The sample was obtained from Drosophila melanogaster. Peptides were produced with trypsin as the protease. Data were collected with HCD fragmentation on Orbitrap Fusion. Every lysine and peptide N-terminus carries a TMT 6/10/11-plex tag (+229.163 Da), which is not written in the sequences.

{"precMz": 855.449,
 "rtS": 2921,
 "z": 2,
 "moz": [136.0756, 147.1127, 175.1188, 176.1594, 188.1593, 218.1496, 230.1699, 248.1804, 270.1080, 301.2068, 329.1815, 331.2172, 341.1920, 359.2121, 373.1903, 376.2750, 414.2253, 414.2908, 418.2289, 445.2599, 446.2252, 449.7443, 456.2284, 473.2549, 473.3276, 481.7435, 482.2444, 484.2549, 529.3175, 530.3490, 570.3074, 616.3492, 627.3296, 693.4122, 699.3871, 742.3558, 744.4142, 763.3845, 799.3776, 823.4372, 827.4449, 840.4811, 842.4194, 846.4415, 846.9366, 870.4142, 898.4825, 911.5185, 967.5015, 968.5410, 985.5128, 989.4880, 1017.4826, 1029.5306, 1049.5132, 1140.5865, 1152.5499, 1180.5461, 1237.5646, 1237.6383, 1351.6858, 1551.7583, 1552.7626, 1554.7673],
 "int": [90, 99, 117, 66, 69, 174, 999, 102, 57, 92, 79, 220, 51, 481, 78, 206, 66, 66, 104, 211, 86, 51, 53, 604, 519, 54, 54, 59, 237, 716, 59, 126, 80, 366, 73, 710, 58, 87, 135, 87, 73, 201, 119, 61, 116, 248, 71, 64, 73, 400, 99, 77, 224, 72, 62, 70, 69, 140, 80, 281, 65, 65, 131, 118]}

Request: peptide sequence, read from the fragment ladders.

In neutral form, the 2+ precursor at m/z 855.449 has a mass of 1708.883 Da.

y ladder from the C-terminus, baseline water + proton = 19.018:
y1 376.2750: +357.2572 = K(+229.16)
y2 473.3276: +97.0526 = P
y3 530.3490: +57.0214 = G
y4 693.4122: +163.0632 = Y
y5 840.4811: +147.0689 = F
y6 911.5185: +71.0374 = A
y7 968.5410: +57.0225 = G
y9 1140.5865: +172.0455 = maybe D + G; order not shown
y10 1237.6383: +97.0518 = P
y11 1351.6858: +114.0475 = N
Whole peptide (MH+) minus the last y ion: 358.20 = E with the terminal +229.16

b series, read from the N-terminus, beginning at a proton (1.007):
b1 359.2121: +358.2048 = E with the terminal +229.16
b2 473.2549: +114.0428 = N
b3 570.3074: +97.0525 = P
b4 627.3296: +57.0222 = G
b5 742.3558: +115.0262 = D
b6 799.3776: +57.0218 = G
b7 870.4142: +71.0366 = A
b8 1017.4826: +147.0684 = F
b9 1180.5461: +163.0635 = Y
b10 1237.5646: +57.0185 = G
Going from the last b ion to the whole peptide (MH+ minus water): 454.32 = maybe K(+229.16) + P; order not shown

Result: ENPGDGAFYGPK, 1708.883 Da (calculated).

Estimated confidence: 0.99
Ion assignments: 376.2750 = y1 | 473.3276 = y2 | 530.3490 = y3 | 693.4122 = y4 | 840.4811 = y5 | 911.5185 = y6 | 968.5410 = y7 | 1140.5865 = y9 | 1237.6383 = y10 | 1351.6858 = y11 | 359.2121 = b1 | 473.2549 = b2 | 570.3074 = b3 | 627.3296 = b4 | 742.3558 = b5 | 799.3776 = b6 | 870.4142 = b7 | 1017.4826 = b8 | 1180.5461 = b9 | 1237.5646 = b10 | 456.2284 = b2-NH3 | 331.2172 = a1 | 445.2599 = a2 | 842.4194 = a7 | 989.4880 = a8 | 1152.5499 = a9 | 846.4415 = precursor-H2O^2 | 846.9366 = precursor-NH3^2 | 270.1080 = internal PGD | 136.0756 = imm(Y) | 230.1699 = cleaved tag